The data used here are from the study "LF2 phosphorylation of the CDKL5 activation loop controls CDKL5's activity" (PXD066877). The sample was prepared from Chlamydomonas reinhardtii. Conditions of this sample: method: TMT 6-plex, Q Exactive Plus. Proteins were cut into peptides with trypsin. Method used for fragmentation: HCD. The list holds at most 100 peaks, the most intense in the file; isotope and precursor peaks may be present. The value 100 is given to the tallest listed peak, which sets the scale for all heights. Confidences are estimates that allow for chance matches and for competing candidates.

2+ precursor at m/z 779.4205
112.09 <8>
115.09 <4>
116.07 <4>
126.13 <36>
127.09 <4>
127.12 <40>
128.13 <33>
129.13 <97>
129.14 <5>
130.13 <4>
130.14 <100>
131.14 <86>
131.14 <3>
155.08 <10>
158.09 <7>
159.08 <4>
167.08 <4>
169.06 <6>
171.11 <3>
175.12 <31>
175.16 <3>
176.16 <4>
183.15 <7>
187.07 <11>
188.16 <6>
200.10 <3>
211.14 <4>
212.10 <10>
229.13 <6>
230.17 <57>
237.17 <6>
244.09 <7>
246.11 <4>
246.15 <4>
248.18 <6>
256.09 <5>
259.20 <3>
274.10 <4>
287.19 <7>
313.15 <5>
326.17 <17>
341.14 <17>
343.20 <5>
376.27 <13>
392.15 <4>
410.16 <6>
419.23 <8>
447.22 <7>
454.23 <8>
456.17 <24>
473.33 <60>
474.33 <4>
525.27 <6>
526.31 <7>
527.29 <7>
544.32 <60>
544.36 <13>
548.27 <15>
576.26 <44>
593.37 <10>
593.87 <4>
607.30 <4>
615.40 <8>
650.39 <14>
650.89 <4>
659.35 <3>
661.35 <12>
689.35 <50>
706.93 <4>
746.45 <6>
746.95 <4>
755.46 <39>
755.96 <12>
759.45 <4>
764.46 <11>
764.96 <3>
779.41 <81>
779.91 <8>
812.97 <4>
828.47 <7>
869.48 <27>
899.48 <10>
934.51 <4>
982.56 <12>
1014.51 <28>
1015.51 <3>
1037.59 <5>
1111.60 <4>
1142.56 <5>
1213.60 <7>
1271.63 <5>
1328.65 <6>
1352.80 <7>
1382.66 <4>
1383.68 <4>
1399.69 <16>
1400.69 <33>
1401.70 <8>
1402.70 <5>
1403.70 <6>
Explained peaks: 175.12: y1 +R, 246.15: y2 +A, 544.32: y5 +QAV, 659.35: y6 +D, 869.48: y8 +PL, 982.56: y9 +L, 1111.60: y10 +E, 1271.63: y11 +C[Carbamidomethyl], 287.19: b1 +[TMT6plex]-G, 447.22: b2 +C[Carbamidomethyl], 576.26: b3 +E, 689.35: b4 +L, 899.48: b6 +PL, 1014.51: b7 +D, 1142.56: b8 +Q, 1213.60: b9 +A, 158.09: y1-NH3, 229.13: y2-NH3, 527.29: y5-NH3, 259.20: a1, 419.23: a2, 548.27: a3, 661.35: a4, 779.41: precursor^2, 326.17: int(PLD), 454.23: int(PLDQ), 525.27: int(PLDQA), 112.09: R-NH3 immonium, 230.17: whole tag, 126.13: tag reporter, 127.12: tag reporter, 128.13: tag reporter, 129.13: tag reporter, 129.14: tag reporter, 130.13: tag reporter, 130.14: tag reporter, 131.14: tag reporter, 131.14: tag reporter, 779.91: precursor^2 isotope, 1015.51: b7 isotope
Potential peptides: {"[TMT6plex]-GC[Carbamidomethyl]ELPLDQAVAR": 0.99}
Mods: a TMT 6/10/11-plex tag on the N-terminus and carbamidomethylation on C2; Monoisotopic mass: 1556.8184 Da; Explained intensity: 65%; Bonds covered: 10 of 11; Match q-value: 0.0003; Measured neutral mass: 1556.826 Da; Order taken from the database: P5-L6